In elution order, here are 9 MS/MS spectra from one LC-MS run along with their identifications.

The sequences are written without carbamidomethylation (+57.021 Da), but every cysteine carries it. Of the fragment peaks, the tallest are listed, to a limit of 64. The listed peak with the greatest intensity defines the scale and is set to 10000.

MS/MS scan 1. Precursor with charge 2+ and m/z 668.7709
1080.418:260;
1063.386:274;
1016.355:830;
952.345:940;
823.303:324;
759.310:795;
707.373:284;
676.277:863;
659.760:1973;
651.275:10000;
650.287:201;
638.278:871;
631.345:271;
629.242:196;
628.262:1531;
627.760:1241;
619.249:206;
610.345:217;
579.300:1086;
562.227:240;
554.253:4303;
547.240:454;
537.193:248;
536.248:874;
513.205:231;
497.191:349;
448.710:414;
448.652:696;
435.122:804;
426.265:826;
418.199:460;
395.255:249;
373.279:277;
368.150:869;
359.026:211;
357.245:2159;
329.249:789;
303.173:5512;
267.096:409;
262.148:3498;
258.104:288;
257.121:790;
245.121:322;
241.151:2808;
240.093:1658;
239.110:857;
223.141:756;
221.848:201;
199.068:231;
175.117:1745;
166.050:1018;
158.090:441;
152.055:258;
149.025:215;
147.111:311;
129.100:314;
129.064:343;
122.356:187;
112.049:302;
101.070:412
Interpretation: QQQEM(ox)EEDQR (prob. 99%)
Formula: C50H81N17O24S
Annotated peaks: a1+ = 101.070 | y1-NH3+ = 158.090 | y1+ = 175.117 | b2-H2O+ = 239.110 | b2-NH3+ = 240.093 | b2+ = 257.121 | y2+ = 303.173 | b3-NH3+ = 368.150 | y3+ = 418.199 | b4-NH3+ = 497.191 | y4+ = 547.240 | parent-H2O++ = 659.760 | y5+ = 676.277 | b8-H2O+ = 1016.355 | y8-NH3+ = 1063.386 | y8+ = 1080.418

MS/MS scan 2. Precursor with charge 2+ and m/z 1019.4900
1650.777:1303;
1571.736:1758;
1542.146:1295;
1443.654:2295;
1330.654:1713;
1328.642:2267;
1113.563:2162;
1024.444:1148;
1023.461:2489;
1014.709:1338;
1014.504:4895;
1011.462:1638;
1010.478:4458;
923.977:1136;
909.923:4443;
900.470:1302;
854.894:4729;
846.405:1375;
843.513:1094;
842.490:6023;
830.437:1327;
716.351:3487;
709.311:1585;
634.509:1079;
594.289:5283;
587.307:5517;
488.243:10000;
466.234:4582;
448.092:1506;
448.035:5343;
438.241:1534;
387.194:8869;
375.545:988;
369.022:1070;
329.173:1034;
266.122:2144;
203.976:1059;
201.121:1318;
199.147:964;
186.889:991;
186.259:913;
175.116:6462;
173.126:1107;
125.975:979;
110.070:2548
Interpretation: TVQHQDSQVNALEVTPDR at M+1 (prob. 90%)
Formula: C84H137N27O32
Annotated peaks: Imm-H = 110.070 | a2+ = 173.126 | y1+ = 175.116 | b2+ = 201.121 | internal-QH = 266.122 | b3+ = 329.173 | y3+ = 387.194 | a4+ = 438.241 | b4+ = 466.234 | y4+ = 488.243 | y5+ = 587.307 | b5+ = 594.289 | b6+ = 709.311 | y6+ = 716.351 | y15-NH3++ = 846.405 | y15++ = 854.894 | y8+ = 900.470 | y16-H2O++ = 909.923 | parent-NH3++ = 1010.478 | y9+ = 1014.504 | b9+ = 1023.461 | y10+ = 1113.563 | y12+ = 1328.642 | y14+ = 1571.736 | b15+ = 1650.777

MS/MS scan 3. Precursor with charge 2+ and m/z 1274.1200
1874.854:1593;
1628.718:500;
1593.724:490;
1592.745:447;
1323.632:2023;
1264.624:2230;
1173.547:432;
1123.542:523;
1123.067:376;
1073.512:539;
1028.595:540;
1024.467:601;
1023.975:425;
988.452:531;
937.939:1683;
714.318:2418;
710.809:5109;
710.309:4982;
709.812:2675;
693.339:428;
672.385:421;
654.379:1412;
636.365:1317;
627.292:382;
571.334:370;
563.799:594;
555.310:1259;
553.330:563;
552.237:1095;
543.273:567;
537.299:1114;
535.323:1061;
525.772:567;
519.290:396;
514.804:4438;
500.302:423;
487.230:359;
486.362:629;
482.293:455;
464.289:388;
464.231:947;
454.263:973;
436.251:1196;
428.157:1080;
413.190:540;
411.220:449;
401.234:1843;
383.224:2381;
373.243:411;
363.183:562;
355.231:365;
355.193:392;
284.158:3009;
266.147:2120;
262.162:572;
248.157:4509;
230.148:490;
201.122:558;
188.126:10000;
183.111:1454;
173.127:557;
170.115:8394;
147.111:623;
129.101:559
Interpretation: VTTVVATPGQGPDRPQEVSYTDTK at M+1 (prob. 90%)
Formula: C109H176N30O40
Annotated peaks: y1-H2O+ = 129.101 | y1+ = 147.111 | a2+ = 173.127 | b2-H2O+ = 183.111 | b2+ = 201.122 | y2-H2O+ = 230.148 | y2+ = 248.157 | b3-H2O+ = 284.158 | y3+ = 363.183 | a4+ = 373.243 | b4-H2O+ = 383.224 | b4+ = 401.234 | y4+ = 464.231 | b5-H2O+ = 482.293 | b5+ = 500.302 | internal-PGQGPD = 552.237 | b6-H2O+ = 553.330 | b6+ = 571.334 | y5+ = 627.292 | b7-H2O+ = 654.379 | b7+ = 672.385 | y6+ = 714.318 | y17++ = 937.939 | y18++ = 988.452 | y19++ = 1023.975 | y20++ = 1073.512 | y21++ = 1123.067 | y22++ = 1173.547 | parent-H2O++ = 1264.624 | y11+ = 1323.632 | y14+ = 1592.745 | y17+ = 1874.854

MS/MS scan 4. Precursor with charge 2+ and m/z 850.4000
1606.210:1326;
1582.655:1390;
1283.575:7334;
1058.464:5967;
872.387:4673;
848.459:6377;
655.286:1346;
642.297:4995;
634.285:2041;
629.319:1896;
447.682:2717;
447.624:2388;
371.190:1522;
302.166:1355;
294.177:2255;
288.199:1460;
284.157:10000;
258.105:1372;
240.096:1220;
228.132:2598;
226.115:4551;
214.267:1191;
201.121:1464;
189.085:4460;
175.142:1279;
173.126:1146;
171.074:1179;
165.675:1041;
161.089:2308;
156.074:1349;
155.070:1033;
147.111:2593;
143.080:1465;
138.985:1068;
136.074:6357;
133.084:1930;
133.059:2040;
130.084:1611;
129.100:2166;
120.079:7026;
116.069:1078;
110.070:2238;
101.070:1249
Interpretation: STLNPQWNESFTFK at M+1 (prob. 90%)
Formula: C78H111N19O24
Annotated peaks: Imm-Q = 101.070 | Imm-F = 120.079 | y1-H2O+ = 129.100 | y1-NH3+ = 130.084 | y1+ = 147.111 | a2+ = 161.089 | b2-H2O+ = 171.074 | b2+ = 189.085 | b3-H2O+ = 284.157 | y2+ = 294.177 | b3+ = 302.166 | y5+ = 629.319 | y10++ = 642.297

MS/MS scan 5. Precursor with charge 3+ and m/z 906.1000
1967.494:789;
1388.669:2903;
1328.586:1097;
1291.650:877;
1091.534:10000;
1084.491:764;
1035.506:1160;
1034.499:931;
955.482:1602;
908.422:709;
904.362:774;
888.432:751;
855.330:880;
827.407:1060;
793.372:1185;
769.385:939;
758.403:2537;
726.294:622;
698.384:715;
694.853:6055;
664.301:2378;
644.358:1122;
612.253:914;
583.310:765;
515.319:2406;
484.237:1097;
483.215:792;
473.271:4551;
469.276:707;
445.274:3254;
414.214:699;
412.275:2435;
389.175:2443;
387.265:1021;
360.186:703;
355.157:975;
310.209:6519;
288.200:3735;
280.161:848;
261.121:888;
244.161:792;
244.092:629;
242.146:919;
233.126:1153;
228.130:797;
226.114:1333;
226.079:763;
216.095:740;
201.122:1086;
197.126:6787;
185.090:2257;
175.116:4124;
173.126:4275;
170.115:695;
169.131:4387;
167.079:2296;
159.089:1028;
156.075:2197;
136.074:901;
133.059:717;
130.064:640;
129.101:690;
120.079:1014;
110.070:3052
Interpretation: PVLYPQEQEN(deam)EPSIGEFNEQVLR (prob. 98%)
Formula: C120H182N30O42
Annotated peaks: Imm-F = 120.079 | Imm-Y = 136.074 | internal-PS-H2O = 167.079 | a2+ = 169.131 | internal-SI-CO = 173.126 | y1+ = 175.116 | internal-PS = 185.090 | b2+ = 197.126 | internal-SI = 201.122 | internal-NE-CO = 216.095 | internal-NE-H2O = 226.079 | internal-PQ = 226.114 | internal-QV = 228.130 | internal-YP-CO = 233.126 | internal-NE = 244.092 | internal-YP = 261.121 | y2+ = 288.200 | b3+ = 310.209 | internal-PQE = 355.157 | y3+ = 387.265 | internal-YPQ = 389.175 | a4+ = 445.274 | b4+ = 473.271 | internal-PQEQ = 483.215 | internal-PSIGE = 484.237 | y4+ = 515.319 | internal-PQEQE = 612.253 | y12++ = 694.853 | b6+ = 698.384 | y6+ = 758.403 | b8+ = 955.482 | y9+ = 1091.534 | y11+ = 1291.650 | b11+ = 1328.586

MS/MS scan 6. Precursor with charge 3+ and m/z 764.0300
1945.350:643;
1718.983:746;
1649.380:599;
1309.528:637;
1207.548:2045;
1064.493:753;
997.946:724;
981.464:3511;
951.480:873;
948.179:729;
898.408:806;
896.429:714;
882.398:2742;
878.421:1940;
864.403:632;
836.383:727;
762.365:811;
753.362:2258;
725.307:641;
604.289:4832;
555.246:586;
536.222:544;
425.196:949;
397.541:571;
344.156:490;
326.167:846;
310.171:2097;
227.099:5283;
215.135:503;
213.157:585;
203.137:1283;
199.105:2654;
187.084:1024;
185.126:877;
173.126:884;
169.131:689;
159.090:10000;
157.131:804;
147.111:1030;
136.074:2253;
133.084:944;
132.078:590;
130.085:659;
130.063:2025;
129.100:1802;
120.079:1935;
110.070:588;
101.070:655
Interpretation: ALGTPNNEVWPEVESLQDYK at M+1 (prob. 90%)
Formula: C102H153N25O35
Annotated peaks: Imm-Q = 101.070 | y1-H2O+ = 129.100 | y1-NH3+ = 130.085 | Imm-Y = 136.074 | y1+ = 147.111 | a2+ = 157.131 | Imm-W = 159.090 | b2+ = 185.126 | y2+ = 310.171 | internal-PEV = 326.167 | y3+ = 425.196 | y10++ = 604.289 | y6+ = 753.362 | y7-H2O+ = 864.403 | b9-H2O+ = 878.421 | b9+ = 896.429

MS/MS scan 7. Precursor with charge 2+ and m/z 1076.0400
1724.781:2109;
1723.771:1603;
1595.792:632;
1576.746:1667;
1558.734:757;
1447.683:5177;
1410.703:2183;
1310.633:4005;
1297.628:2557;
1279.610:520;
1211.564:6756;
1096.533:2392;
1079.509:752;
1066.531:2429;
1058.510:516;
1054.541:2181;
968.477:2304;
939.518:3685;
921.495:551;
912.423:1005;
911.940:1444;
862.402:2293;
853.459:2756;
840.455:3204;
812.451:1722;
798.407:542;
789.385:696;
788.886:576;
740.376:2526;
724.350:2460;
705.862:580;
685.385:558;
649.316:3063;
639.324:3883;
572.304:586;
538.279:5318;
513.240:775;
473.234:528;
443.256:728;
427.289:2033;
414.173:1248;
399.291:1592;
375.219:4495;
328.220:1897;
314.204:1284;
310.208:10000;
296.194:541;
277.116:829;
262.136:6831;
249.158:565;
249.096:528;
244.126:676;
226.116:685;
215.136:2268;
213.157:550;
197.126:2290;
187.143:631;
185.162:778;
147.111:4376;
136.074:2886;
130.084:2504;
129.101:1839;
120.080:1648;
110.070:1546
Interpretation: LTLVFEHVDQDLTTYLDK at M+1 (prob. 90%)
Formula: C98H152N22O32
Annotated peaks: Imm-H = 110.070 | Imm-F = 120.080 | y1-H2O+ = 129.101 | y1-NH3+ = 130.084 | Imm-Y = 136.074 | y1+ = 147.111 | internal-LV-CO = 185.162 | a2+ = 187.143 | b2-H2O+ = 197.126 | internal-LV = 213.157 | b2+ = 215.136 | y2-H2O+ = 244.126 | y2+ = 262.136 | internal-FE = 277.116 | internal-TLV-H2O = 296.194 | b3-H2O+ = 310.208 | internal-TLV = 314.204 | b3+ = 328.220 | y3+ = 375.219 | a4+ = 399.291 | internal-FEH = 414.173 | b4+ = 427.289 | internal-VFEH = 513.240 | y4+ = 538.279 | y5+ = 639.324 | b11++ = 649.316 | b6-H2O+ = 685.385 | b12++ = 705.862 | y12++ = 724.350 | y6+ = 740.376 | b14-NH3++ = 798.407 | b7+ = 840.455 | y7+ = 853.459 | y14++ = 862.402 | y15++ = 911.940 | b8-H2O+ = 921.495 | b8+ = 939.518 | y8+ = 968.477 | b9+ = 1054.541 | parent-H2O++ = 1066.531 | y9-NH3+ = 1079.509 | y9+ = 1096.533 | y10+ = 1211.564 | b11-H2O+ = 1279.610 | b11+ = 1297.628 | y11+ = 1310.633 | b12+ = 1410.703 | y12+ = 1447.683 | y13-H2O+ = 1558.734 | y13+ = 1576.746 | b14-NH3+ = 1595.792 | y14+ = 1723.771 | y14+ 13C = 1724.781

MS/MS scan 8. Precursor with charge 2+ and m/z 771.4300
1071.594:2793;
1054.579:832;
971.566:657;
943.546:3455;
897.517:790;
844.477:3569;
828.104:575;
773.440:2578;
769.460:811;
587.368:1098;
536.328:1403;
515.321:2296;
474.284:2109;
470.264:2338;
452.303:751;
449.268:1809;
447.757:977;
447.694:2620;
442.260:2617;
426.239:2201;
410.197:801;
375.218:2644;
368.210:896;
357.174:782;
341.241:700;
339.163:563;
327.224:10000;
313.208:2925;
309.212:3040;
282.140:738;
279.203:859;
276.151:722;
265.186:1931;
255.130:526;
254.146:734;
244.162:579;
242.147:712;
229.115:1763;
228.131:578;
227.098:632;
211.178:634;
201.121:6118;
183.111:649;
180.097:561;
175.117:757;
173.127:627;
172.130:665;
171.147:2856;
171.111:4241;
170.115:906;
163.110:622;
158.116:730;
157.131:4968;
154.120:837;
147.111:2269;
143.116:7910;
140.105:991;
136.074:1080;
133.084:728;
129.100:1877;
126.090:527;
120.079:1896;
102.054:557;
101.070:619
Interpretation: GLEGLQVAWLVVEK at M+1 (prob. 90%)
Formula: C72H117N17O20
Annotated peaks: Imm-Q = 101.070 | Imm-E = 102.054 | y1-H2O+ = 129.100 | a2+ = 143.116 | y1+ = 147.111 | b2+ = 171.111 | y2+ = 276.151 | b3-H2O+ = 282.140 | b4-H2O+ = 339.163 | b4+ = 357.174 | y3+ = 375.218 | y4+ = 474.284 | y5+ = 587.368 | y6+ = 773.440 | y7+ = 844.477 | y8+ = 943.546 | y9-NH3+ = 1054.579 | y9+ = 1071.594

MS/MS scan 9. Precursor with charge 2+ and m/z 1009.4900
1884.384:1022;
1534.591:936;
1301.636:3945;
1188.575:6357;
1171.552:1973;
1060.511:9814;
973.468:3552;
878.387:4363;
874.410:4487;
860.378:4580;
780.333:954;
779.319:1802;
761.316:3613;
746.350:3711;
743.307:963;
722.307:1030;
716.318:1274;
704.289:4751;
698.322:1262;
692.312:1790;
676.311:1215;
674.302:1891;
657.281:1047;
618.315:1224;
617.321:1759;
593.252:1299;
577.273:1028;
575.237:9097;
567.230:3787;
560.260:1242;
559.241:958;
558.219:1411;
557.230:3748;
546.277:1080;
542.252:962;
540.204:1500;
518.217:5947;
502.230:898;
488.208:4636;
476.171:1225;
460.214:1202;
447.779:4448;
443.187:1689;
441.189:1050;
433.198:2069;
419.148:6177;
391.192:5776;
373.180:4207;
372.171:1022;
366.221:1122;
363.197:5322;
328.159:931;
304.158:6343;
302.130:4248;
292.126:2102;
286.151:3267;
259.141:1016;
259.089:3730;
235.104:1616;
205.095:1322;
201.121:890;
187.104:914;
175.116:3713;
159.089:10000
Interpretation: EELSGSLLQSVQEALEER at M+1 (prob. 90%)
Formula: C84H141N23O34
Annotated peaks: y1+ = 175.116 | b2+ = 259.089 | y2+ = 304.158 | b3+ = 372.171 | y3+ = 433.198 | b4-H2O+ = 441.189 | y4+ = 546.277 | y5+ = 617.321 | b7-H2O+ = 698.322 | y7+ = 874.410 | y9+ = 1060.511 | y10-NH3+ = 1171.552 | y10+ = 1188.575

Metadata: The origin of the sample is Homo sapiens. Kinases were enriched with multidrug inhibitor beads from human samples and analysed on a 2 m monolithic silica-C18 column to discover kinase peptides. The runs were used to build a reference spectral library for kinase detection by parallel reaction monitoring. Sample conditions: extract: multidrug inhibitor bead kinase enrichment; method: 2 m monolithic silica-C18 column, Q Exactive. The digesting enzyme was trypsin. Fragmentation was done with HCD.